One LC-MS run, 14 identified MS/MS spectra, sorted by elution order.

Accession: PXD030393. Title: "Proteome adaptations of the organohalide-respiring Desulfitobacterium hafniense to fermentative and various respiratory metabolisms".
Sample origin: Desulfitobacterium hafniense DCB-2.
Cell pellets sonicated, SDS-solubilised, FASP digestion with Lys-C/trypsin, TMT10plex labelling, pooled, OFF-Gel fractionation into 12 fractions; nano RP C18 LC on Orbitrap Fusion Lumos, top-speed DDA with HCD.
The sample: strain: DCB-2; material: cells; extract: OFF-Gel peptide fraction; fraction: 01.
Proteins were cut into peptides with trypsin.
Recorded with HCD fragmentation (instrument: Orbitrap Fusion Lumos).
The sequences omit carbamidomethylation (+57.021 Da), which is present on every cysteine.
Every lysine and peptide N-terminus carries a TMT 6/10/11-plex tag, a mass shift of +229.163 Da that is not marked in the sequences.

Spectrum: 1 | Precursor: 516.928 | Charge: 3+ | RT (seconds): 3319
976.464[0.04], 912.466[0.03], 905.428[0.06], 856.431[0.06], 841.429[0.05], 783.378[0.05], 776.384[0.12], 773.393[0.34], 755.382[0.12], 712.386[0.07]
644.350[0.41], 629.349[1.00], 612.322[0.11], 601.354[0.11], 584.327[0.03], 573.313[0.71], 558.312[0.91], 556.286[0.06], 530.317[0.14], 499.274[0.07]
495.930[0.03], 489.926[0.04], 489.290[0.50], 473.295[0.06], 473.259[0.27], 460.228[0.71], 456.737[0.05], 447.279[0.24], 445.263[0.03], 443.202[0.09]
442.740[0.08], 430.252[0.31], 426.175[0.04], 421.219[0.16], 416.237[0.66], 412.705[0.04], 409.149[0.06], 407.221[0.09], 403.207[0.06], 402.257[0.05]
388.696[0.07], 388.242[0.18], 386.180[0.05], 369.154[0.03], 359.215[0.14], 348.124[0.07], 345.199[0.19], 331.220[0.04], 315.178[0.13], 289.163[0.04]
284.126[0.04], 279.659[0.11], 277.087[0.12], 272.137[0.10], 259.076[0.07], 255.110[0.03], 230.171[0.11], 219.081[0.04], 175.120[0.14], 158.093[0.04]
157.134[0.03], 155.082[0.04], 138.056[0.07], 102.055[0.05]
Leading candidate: EAQAM[Oxidation]EALGNNR
Match confidence: near certain
Residues the ladder does not order: none
Assignments: y1 at 175.120; y2 at 289.163; y3 at 403.207; y4 at 460.228; y5 at 573.313; y6 at 644.350; y7 at 773.393; b1 at 359.215; b2 at 430.252; b3 at 558.312; b4 at 629.349; b5 at 776.384; b6 at 905.428; b7 at 976.464; y1-NH3 at 158.093; y2-NH3 at 272.137; y3-NH3 at 386.180; y4-NH3 at 443.202; y5-NH3 at 556.286; y7-H2O at 755.382; y8-CH4SO at 856.431; b4-NH3 at 612.322; b5-CH4SO at 712.386; b6-CH4SO at 841.429; b7-CH4SO at 912.466; a1 at 331.220; a2 at 402.257; a3 at 530.317; a4 at 601.354; internal-AM[Oxidation] at 219.081; internal-M[Oxidation]E-H2O at 259.076; internal-M[Oxidation]E at 277.087; internal-AM[Oxidation]E at 348.124; imm. E at 102.055; intact tag at 230.171

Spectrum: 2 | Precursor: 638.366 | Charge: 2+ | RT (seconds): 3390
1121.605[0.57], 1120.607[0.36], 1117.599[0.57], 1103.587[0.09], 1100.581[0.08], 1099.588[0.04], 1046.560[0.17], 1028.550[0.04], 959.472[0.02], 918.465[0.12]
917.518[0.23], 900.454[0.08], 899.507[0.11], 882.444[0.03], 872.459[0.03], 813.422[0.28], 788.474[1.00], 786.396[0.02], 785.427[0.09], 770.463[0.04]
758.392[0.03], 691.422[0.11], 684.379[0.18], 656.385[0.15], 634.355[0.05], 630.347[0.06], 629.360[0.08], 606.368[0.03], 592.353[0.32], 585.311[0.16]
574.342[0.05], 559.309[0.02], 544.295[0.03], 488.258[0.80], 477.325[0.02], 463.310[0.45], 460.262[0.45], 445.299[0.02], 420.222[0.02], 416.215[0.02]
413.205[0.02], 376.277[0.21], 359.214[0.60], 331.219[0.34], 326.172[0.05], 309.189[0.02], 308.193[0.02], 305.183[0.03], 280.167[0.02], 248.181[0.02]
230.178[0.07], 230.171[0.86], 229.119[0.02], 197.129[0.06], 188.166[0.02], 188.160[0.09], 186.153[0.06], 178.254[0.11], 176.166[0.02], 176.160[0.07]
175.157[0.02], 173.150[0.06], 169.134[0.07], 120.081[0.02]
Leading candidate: EEPVESK
Match confidence: near certain
Residues the ladder does not order: none
Assignments: y1 at 376.277; y2 at 463.310; y3 at 592.353; y4 at 691.422; y5 at 788.474; y6 at 917.518; b1 at 359.214; b2 at 488.258; b3 at 585.311; b4 at 684.379; b5 at 813.422; b6 at 900.454; y2-H2O at 445.299; y3-H2O at 574.342; y5-H2O at 770.463; y6-H2O at 899.507; b6-H2O at 882.444; a1 at 331.219; a2 at 460.262; a4 at 656.385; a5 at 785.427; a6 at 872.459; precursor-H2O(2+) at 629.360; internal-PV-CO at 169.134; internal-PV at 197.129; internal-VE at 229.119; internal-EPV at 326.172; internal-PVES at 413.205; intact tag at 230.171

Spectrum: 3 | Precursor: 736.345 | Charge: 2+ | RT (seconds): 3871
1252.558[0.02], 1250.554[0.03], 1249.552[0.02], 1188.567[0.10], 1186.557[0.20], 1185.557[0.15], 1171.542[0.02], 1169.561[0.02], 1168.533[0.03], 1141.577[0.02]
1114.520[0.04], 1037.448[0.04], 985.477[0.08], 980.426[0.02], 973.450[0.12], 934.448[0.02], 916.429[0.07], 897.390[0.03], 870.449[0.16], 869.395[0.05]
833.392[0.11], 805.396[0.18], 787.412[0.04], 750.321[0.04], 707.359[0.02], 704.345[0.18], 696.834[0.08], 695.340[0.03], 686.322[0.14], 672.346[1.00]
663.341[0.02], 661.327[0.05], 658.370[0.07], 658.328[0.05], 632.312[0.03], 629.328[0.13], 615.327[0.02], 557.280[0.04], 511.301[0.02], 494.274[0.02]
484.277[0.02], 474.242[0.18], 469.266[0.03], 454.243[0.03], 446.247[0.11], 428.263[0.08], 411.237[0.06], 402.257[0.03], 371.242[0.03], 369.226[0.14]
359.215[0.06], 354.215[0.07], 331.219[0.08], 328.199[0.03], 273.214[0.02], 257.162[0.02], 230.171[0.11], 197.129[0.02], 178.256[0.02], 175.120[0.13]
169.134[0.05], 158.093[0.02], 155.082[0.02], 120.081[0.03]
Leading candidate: EDM[Oxidation]EFM[Oxidation]GPVR
Match confidence: near certain
Residues the ladder does not order: M3-E4, P8-V9
Assignments: y1 at 175.120; y3 at 371.242; y4 at 428.263; b1 at 359.215; b2 at 474.242; b4 at 750.321; b5 at 897.390; y1-NH3 at 158.093; y2-NH3 at 257.162; y3-NH3 at 354.215; y4-NH3 at 411.237; y5-CH4SO at 511.301; y6-CH4SO at 658.370; y7-CH4SO at 787.412; y8-CH4SO at 934.448; b3-CH4SO at 557.280; b4-CH4SO at 686.322; b5-CH4SO at 833.392; b6-CH4SO at 980.426; b7-CH4SO at 1037.448; a1 at 331.219; a2 at 446.247; a5 at 869.395; precursor-CH4SO(2+) at 704.345; imm. F at 120.081; intact tag at 230.171

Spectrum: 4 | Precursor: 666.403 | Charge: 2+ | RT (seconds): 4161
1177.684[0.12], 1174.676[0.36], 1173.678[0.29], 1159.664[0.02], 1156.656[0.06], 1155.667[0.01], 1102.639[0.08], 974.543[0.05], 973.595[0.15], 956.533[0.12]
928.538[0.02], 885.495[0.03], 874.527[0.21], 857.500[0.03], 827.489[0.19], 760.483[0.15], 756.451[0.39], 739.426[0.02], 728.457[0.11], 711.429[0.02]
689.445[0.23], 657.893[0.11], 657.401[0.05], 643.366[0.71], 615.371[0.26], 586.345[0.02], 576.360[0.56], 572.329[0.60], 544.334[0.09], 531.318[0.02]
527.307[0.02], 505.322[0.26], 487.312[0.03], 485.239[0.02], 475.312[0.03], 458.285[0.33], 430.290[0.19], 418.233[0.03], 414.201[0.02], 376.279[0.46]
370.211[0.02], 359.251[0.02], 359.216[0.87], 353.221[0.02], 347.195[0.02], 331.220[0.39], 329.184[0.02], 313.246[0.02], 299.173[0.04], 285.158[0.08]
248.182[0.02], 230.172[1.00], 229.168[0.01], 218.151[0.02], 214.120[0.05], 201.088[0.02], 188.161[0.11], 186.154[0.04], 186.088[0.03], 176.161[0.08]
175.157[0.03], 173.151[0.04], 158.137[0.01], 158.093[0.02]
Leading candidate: EVNAIAEK
Match confidence: near certain
Residues the ladder does not order: none
Assignments: y1 at 376.279; y2 at 505.322; y3 at 576.360; y4 at 689.445; y5 at 760.483; y6 at 874.527; y7 at 973.595; b1 at 359.216; b2 at 458.285; b3 at 572.329; b4 at 643.366; b5 at 756.451; b6 at 827.489; b7 at 956.533; y1-NH3 at 359.251; y2-H2O at 487.312; y6-NH3 at 857.500; b5-NH3 at 739.426; a1 at 331.220; a2 at 430.290; a3 at 544.334; a4 at 615.371; a5 at 728.457; a7 at 928.538; precursor-H2O(2+) at 657.401; precursor-NH3(2+) at 657.893; internal-NA-CO at 158.093; internal-NA at 186.088; internal-AE at 201.088; internal-VN at 214.120; internal-VNA at 285.158; internal-NAI at 299.173; internal-NAIA at 370.211; intact tag at 230.172

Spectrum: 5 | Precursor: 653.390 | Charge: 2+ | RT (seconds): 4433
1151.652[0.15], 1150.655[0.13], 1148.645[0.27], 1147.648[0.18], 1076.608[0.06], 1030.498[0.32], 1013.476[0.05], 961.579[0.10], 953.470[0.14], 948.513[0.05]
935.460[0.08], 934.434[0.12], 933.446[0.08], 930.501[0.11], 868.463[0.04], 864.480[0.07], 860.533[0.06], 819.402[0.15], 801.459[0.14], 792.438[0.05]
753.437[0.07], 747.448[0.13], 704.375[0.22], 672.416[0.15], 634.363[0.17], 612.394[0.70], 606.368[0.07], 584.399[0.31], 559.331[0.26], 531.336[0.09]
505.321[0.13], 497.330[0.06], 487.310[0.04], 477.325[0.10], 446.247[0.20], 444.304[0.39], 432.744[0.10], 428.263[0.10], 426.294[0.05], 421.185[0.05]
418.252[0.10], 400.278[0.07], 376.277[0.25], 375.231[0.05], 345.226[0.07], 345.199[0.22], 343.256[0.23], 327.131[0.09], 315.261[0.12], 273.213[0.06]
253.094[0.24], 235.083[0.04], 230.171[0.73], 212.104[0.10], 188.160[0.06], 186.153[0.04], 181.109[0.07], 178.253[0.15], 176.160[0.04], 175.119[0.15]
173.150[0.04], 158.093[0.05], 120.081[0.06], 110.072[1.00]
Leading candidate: DTLIEEK
Match confidence: near certain
Residues the ladder does not order: none
Assignments: y1 at 376.277; y2 at 505.321; y3 at 634.363; y4 at 747.448; y5 at 860.533; y6 at 961.579; b1 at 345.199; b2 at 446.247; b3 at 559.331; b4 at 672.416; b5 at 801.459; b6 at 930.501; y2-H2O at 487.310; a2 at 418.252; a3 at 531.336; intact tag at 230.171

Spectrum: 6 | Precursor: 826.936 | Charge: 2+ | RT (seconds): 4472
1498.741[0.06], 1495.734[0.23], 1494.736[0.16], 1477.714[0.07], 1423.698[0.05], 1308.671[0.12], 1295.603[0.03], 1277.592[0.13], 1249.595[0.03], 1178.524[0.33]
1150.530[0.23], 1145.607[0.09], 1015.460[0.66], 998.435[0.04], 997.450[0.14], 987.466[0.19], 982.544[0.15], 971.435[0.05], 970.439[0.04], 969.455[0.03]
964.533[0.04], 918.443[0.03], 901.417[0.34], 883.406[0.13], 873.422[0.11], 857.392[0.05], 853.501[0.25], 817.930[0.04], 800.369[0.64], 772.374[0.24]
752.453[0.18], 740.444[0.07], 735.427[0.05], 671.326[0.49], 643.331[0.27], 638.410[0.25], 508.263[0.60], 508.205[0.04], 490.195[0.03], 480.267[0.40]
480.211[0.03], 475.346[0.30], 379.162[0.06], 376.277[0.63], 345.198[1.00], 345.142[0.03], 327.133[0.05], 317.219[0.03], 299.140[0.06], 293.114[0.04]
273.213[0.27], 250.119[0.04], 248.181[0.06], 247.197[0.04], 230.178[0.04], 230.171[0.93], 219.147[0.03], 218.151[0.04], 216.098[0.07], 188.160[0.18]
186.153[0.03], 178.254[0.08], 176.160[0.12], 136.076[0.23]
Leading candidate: DYYETNYVK
Match confidence: near certain
Residues the ladder does not order: none
Assignments: y1 at 376.277; y2 at 475.346; y3 at 638.410; y4 at 752.453; y5 at 853.501; y6 at 982.544; y7 at 1145.607; y8 at 1308.671; b1 at 345.198; b2 at 508.263; b3 at 671.326; b4 at 800.369; b5 at 901.417; b6 at 1015.460; b7 at 1178.524; b8 at 1277.592; y4-NH3 at 735.427; y6-H2O at 964.533; b5-H2O at 883.406; b6-H2O at 997.450; b6-NH3 at 998.435; a2 at 480.267; a3 at 643.331; a4 at 772.374; a5 at 873.422; a6 at 987.466; a7 at 1150.530; a8 at 1249.595; precursor-H2O(2+) at 817.930; internal-TN at 216.098; internal-YE at 293.114; internal-YY-CO at 299.140; internal-YY at 327.133; internal-ETN at 345.142; internal-TNY at 379.162; internal-YETN at 508.205; imm. Y at 136.076; intact tag at 230.171

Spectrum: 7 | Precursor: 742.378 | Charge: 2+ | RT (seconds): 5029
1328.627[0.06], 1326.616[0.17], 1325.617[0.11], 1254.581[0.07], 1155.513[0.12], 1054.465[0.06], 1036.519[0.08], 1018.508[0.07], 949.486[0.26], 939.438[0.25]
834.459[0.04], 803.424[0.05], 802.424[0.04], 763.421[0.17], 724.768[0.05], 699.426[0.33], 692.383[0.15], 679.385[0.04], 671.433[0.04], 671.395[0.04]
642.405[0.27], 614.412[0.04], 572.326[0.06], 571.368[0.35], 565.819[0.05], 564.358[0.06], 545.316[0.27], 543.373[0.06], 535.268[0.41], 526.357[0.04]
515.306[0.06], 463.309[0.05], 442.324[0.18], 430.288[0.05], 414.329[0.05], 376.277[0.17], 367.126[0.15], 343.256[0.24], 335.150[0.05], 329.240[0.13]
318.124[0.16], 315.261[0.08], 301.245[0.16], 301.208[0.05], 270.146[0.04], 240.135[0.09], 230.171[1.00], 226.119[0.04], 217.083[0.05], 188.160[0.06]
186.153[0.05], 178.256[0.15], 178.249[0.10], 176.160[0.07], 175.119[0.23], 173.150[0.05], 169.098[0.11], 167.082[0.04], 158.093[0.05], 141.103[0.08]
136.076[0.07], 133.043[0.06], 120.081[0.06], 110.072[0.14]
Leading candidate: VTDFAADSLCR
Match confidence: near certain
Residues the ladder does not order: none
Assignments: y1 at 175.119; y2 at 335.150; y4 at 535.268; y8 at 939.438; y9 at 1054.465; y10 at 1155.513; b1 at 329.240; b2 at 430.288; b3 at 545.316; b4 at 692.383; b5 at 763.421; b6 at 834.459; b7 at 949.486; b8 at 1036.519; y1-NH3 at 158.093; y2-NH3 at 318.124; b8-H2O at 1018.508; a1 at 301.245; imm. F at 120.081; imm. C(cam) at 133.043; intact tag at 230.171

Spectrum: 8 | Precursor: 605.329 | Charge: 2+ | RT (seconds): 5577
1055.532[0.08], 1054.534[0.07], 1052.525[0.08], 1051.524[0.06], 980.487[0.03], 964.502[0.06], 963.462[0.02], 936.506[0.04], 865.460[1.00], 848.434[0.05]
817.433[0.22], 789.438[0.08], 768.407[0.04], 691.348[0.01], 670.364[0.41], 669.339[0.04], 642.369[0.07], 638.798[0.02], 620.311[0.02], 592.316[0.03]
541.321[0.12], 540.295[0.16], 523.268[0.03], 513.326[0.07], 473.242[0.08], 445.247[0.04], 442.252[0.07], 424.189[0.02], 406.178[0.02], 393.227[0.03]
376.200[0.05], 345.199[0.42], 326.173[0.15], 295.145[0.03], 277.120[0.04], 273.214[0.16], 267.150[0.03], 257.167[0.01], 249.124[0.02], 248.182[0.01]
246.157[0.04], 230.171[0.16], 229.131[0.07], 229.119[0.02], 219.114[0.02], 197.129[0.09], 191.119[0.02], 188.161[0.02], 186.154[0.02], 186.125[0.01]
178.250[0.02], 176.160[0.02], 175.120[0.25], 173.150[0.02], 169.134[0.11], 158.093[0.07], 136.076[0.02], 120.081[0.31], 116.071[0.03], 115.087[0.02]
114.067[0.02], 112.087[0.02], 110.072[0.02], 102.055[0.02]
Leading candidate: DPVEFFAR
Match confidence: near certain
Residues the ladder does not order: none
Assignments: y1 at 175.120; y2 at 246.157; y3 at 393.227; y4 at 540.295; y5 at 669.339; y6 at 768.407; y7 at 865.460; b1 at 345.199; b2 at 442.252; b3 at 541.321; b4 at 670.364; b5 at 817.433; b6 at 964.502; y1-NH3 at 158.093; y2-NH3 at 229.131; y3-NH3 at 376.200; y4-NH3 at 523.268; y7-NH3 at 848.434; a3 at 513.326; a4 at 642.369; a5 at 789.438; a6 at 936.506; internal-PV-CO at 169.134; internal-FA-CO at 191.119; internal-PV at 197.129; internal-FA at 219.114; internal-VE at 229.119; internal-EF-CO at 249.124; internal-FF-CO at 267.150; internal-EF at 277.120; internal-FF at 295.145; internal-PVE at 326.173; internal-EFF-H2O at 406.178; internal-EFF at 424.189; internal-PVEF at 473.242; internal-PVEFF at 620.311; internal-PVEFFA at 691.348; imm. E at 102.055; imm. R-NH3 at 112.087; imm. F at 120.081; intact tag at 230.171

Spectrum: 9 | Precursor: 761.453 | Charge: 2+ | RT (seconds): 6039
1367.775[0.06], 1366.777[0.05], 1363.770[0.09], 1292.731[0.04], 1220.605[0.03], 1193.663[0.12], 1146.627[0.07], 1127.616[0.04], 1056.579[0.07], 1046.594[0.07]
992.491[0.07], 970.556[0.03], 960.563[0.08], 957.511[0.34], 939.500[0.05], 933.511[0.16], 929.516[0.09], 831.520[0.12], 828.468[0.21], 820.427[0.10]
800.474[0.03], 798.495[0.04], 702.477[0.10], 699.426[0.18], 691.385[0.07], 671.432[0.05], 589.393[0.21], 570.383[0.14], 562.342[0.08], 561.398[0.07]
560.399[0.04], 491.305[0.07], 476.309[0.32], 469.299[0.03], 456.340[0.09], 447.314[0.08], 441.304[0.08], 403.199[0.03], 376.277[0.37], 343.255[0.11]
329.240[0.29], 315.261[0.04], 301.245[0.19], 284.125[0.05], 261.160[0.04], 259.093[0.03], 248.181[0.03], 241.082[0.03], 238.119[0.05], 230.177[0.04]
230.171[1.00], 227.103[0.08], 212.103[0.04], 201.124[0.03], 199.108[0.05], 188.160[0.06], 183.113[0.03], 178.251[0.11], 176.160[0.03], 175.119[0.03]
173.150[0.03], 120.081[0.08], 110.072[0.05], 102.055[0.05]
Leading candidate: VFILEEADK
Match confidence: near certain
Residues the ladder does not order: none
Assignments: y1 at 376.277; y2 at 491.305; y3 at 562.342; y4 at 691.385; y5 at 820.427; y6 at 933.511; y7 at 1046.594; y8 at 1193.663; b1 at 329.240; b2 at 476.309; b3 at 589.393; b4 at 702.477; b5 at 831.520; b6 at 960.563; b8 at 1146.627; a1 at 301.245; a3 at 561.398; imm. E at 102.055; imm. F at 120.081; intact tag at 230.171

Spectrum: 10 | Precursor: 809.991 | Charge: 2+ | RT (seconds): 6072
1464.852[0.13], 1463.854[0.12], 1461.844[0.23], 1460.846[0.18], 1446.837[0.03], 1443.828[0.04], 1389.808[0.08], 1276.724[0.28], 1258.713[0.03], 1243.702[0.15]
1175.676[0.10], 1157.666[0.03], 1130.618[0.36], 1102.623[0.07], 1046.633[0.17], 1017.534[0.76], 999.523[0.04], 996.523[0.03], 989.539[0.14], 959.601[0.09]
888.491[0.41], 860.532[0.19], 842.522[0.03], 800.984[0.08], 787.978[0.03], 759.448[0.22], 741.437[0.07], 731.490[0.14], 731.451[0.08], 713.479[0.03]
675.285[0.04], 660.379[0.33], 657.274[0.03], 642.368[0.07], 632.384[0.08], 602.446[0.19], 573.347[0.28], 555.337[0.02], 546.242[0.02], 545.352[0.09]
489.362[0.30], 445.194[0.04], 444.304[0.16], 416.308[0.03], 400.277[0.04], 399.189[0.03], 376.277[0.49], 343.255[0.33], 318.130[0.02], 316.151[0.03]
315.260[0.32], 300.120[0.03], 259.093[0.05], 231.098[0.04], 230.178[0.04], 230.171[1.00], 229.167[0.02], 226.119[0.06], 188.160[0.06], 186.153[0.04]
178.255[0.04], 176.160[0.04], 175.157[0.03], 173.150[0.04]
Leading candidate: ITESVEEIIK
Match confidence: near certain
Residues the ladder does not order: none
Assignments: y1 at 376.277; y2 at 489.362; y3 at 602.446; y4 at 731.490; y5 at 860.532; y6 at 959.601; y7 at 1046.633; y8 at 1175.676; y9 at 1276.724; b1 at 343.255; b2 at 444.304; b3 at 573.347; b4 at 660.379; b5 at 759.448; b6 at 888.491; b7 at 1017.534; b8 at 1130.618; b9 at 1243.702; y4-H2O at 713.479; y5-H2O at 842.522; y8-H2O at 1157.666; y9-H2O at 1258.713; b3-H2O at 555.337; b4-H2O at 642.368; b5-H2O at 741.437; b7-H2O at 999.523; a1 at 315.260; a2 at 416.308; a3 at 545.352; a4 at 632.384; a5 at 731.451; a7 at 989.539; a8 at 1102.623; precursor-H2O(2+) at 800.984; internal-TE at 231.098; internal-EE at 259.093; internal-TES-H2O at 300.120; internal-ESV at 316.151; internal-TES at 318.130; internal-ESVE at 445.194; intact tag at 230.171

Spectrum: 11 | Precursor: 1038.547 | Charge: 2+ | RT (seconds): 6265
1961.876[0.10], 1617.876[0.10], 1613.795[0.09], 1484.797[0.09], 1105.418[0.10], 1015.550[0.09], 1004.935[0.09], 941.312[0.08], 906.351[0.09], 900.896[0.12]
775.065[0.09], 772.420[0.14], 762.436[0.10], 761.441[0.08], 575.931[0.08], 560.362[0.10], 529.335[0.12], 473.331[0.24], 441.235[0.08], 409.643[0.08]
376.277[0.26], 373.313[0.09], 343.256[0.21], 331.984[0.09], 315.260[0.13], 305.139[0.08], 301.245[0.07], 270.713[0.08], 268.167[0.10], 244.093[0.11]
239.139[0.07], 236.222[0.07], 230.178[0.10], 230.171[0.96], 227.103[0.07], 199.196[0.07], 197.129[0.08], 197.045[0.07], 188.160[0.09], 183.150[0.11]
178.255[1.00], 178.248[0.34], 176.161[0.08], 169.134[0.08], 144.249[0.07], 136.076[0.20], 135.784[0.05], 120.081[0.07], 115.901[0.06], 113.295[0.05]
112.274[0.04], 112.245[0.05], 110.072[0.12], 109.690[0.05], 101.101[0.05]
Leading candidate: LWNELEWDQQEK
Match confidence: very likely
Residues the ladder does not order: N3-E4, L5-D8, Q9-E11
Assignments: y1 at 376.277; y4 at 761.441; b1 at 343.256; b2 at 529.335; b4 at 772.420; a1 at 315.260; intact tag at 230.171

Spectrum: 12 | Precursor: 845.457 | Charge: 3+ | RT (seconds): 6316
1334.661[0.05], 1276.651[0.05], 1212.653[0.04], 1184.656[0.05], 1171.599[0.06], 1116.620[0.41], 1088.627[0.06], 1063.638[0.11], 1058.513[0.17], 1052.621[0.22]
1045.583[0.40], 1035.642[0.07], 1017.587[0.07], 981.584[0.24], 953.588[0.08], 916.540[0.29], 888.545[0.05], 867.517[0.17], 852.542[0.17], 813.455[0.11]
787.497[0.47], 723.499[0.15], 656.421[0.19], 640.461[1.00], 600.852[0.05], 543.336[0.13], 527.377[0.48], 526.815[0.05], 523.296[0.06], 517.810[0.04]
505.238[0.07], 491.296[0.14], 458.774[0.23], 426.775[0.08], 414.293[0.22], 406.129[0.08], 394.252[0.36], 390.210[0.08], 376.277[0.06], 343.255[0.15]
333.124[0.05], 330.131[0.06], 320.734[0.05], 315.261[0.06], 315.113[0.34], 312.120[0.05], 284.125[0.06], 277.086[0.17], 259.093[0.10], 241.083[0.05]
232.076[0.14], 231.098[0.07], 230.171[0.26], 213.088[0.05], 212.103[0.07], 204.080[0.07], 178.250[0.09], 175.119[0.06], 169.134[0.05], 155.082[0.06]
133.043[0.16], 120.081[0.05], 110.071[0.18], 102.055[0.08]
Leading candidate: LAELPGGPVHYLPVLEDDQSR
Match confidence: near certain
Residues the ladder does not order: P5-G7, P8-V9, P13-D17, Q19-S20
Assignments: y1 at 175.119; y3 at 390.210; y4 at 505.238; y9 at 1058.513; y10 at 1171.599; y11 at 1334.661; b1 at 343.255; b2 at 414.293; b3 at 543.336; b4 at 656.421; b7 at 867.517; b9 at 1063.638; b10(2+) at 600.852; a1 at 315.261; a9 at 1035.642; imm. E at 102.055; imm. H at 110.071; intact tag at 230.171

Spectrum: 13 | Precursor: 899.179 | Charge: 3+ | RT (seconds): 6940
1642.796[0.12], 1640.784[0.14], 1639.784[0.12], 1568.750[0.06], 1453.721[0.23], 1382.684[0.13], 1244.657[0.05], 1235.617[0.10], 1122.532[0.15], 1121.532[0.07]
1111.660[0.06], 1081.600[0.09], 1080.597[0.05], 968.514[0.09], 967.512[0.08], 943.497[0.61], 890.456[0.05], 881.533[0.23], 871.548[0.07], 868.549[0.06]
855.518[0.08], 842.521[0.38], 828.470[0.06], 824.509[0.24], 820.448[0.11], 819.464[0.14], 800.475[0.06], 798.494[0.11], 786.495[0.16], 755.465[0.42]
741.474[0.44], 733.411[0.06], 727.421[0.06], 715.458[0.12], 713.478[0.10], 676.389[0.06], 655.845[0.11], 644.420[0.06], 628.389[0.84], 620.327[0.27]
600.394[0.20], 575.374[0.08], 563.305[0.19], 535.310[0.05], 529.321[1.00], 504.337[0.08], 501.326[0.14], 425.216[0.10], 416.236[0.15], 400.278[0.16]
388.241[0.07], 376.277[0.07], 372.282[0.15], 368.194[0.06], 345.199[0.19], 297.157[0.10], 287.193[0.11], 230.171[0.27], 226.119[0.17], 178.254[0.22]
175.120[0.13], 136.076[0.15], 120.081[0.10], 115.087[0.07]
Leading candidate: EGLPTTDPQAALAGVLLPM[Oxidation]AGAK
Match confidence: very likely
Residues the ladder does not order: E1-G2, P4-T5, P8-L17, P18-M19, G21-A22
Assignments: y1 at 376.277; y3 at 504.337; y4 at 575.374; y6 at 819.464; b2 at 416.236; b3 at 529.321; b5 at 727.421; b6 at 828.470; b7 at 943.497; y6-CH4SO at 755.465; y7-CH4SO at 868.549; a2 at 388.241; a3 at 501.326; a6 at 800.475; internal-PQA at 297.157; internal-PQAA at 368.194; intact tag at 230.171
Likely also present: DAFLGSFLYEYSR (2+), giving y1 at 175.120; y3 at 425.216; b3 at 563.305; b4 at 676.389; b5 at 733.411; b6 at 820.448; b7 at 967.512; b8 at 1080.597; y9 at 1121.532

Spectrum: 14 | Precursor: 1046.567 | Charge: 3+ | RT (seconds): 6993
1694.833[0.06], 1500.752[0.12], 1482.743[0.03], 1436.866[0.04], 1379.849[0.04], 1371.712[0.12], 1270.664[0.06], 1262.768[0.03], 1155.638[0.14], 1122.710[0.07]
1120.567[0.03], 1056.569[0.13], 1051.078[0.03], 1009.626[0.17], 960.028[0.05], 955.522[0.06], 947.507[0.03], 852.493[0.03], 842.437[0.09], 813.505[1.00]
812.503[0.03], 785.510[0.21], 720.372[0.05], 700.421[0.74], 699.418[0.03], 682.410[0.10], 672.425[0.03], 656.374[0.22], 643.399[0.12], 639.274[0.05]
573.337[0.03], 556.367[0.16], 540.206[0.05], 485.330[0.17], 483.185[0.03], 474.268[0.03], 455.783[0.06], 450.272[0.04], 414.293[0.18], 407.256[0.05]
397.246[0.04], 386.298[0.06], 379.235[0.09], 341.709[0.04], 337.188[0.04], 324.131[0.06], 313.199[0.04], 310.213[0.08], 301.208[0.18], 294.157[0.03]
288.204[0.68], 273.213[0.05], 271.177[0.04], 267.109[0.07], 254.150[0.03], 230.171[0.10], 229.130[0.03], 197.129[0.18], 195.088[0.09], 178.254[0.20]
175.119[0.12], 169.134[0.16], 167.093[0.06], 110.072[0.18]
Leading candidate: AIAASGIPVISAVGHETDVTIADM[Oxidation]VADLR
Match confidence: near certain
Residues the ladder does not order: P8-V9, S11-V13, H15-D18, T20-D23, A26-D27
Assignments: y1 at 175.119; y2 at 288.204; y4 at 474.268; y5 at 573.337; y6 at 720.372; y10 at 1120.567; b1 at 301.208; b2 at 414.293; b3 at 485.330; b4 at 556.367; b5 at 643.399; b6 at 700.421; b7 at 813.505; b9 at 1009.626; b10 at 1122.710; b13 at 1379.849; b14 at 1436.866; b18(2+) at 960.028; y2-NH3 at 271.177; y6-CH4SO at 656.374; y8-CH4SO at 842.437; y9-CH4SO at 955.522; y10-CH4SO at 1056.569; y11-CH4SO at 1155.638; y12-CH4SO at 1270.664; y13-CH4SO at 1371.712; y14-CH4SO at 1500.752; y16-CH4SO at 1694.833; b6-H2O at 682.410; b12-H2O at 1262.768; b20-H2O(2+) at 1051.078; a1 at 273.213; a2 at 386.298; a6 at 672.425; a7 at 785.510; internal-GH-CO at 167.093; internal-PV-CO at 169.134; internal-GH at 195.088; internal-PV at 197.129; internal-HE at 267.109; internal-VGH at 294.157; internal-IPV at 310.213; internal-GHE at 324.131; internal-PVIS at 397.246; internal-HETD at 483.185; imm. H at 110.072; intact tag at 230.171